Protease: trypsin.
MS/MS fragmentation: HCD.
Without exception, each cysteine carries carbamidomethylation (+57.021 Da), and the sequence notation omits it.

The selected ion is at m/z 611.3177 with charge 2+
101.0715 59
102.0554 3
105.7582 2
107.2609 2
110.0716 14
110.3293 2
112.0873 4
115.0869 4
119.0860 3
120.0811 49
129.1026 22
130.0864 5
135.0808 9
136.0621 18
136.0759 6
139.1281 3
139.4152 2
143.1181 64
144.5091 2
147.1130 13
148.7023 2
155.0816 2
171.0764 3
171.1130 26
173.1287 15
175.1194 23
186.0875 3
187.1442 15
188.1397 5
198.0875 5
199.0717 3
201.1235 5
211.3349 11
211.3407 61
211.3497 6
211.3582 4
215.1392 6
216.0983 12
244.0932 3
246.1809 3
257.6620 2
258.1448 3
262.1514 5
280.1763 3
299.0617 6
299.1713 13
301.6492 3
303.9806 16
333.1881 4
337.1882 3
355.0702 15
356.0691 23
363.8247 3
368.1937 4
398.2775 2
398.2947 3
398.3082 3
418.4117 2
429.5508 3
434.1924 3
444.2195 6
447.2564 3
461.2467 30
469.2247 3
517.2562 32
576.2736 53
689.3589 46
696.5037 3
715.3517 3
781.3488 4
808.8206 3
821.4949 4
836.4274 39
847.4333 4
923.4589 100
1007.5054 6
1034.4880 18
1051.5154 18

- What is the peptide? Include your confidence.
  GLQSFLDQASR
Match probability: 99%

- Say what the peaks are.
  y1+ at 175.12 | y2+ at 262.15 | y3+ at 333.19 | y4+ at 461.25 | y5+ at 576.27 | y6+ at 689.36 | y7+ at 836.43 | y8+ at 923.46 | y9+ at 1051.52 | b2+ at 171.11 | b3+ at 299.17 | y4-NH3+ at 444.22 | y9-NH3+ at 1034.49 | y9-H2O++ at 517.26 | b4-H2O+ at 368.19 | a2+ at 143.12 | int QS-H2O at 198.09 | int QS at 216.10 | int DQ at 244.09 | imm(Q) at 101.07 | imm(R-NH3) at 112.09 | imm(F) at 120.08

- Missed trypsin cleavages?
  Zero missed sites.